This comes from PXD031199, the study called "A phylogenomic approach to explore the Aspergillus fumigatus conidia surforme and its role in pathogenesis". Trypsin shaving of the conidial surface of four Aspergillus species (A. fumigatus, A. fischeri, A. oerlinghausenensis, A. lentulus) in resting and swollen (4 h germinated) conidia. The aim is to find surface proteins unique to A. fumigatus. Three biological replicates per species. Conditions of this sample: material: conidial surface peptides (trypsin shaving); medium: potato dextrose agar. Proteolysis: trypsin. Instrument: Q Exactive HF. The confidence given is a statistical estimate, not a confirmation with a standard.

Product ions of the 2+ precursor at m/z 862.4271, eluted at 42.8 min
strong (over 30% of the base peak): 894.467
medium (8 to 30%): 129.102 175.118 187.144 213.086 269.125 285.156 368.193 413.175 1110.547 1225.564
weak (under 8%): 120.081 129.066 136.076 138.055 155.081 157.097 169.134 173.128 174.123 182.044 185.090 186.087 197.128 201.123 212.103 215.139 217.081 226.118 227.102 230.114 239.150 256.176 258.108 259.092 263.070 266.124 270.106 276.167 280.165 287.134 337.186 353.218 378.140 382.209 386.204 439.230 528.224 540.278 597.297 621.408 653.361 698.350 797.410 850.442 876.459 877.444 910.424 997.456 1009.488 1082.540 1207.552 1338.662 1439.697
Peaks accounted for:
y1 175.118
y2 276.167
y3 439.230
y4 540.278
y5 653.361
y7 797.410
y8 894.467
y9 1009.488
y10 1110.547
y11 1225.564
y12 1338.662
y13 1439.697
b2 157.097
b3 285.156
b4 386.204
y8-H2O 876.459
y8-NH3 877.444
y11-H2O 1207.552
b4-H2O 368.193
b6-NH3 597.297
b9-NH3 910.424
a2 129.102
internal PG 155.081
internal SL-CO 173.128
internal DP-CO 185.090
internal GQ 186.087
internal TI-CO 187.144
internal TI-H2O 197.128
internal SL 201.123
internal QT-H2O 212.103
internal DP 213.086
internal TI 215.139
internal DT 217.081
internal QT 230.114
internal GQT-H2O 269.125
internal DPG 270.106
internal GQT 287.134
immonium Y 136.076
Best match: VGQTIDTDPGSLTYTR (confident)
Modified residues: none | Formula: C73H118N20O28 | Theoretical neutral mass: 1722.8424 Da | Bond coverage: 13 of 15 | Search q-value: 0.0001 | Neutral mass: 1722.840 Da | Order not shown by the fragments: V1-G2, G10-S11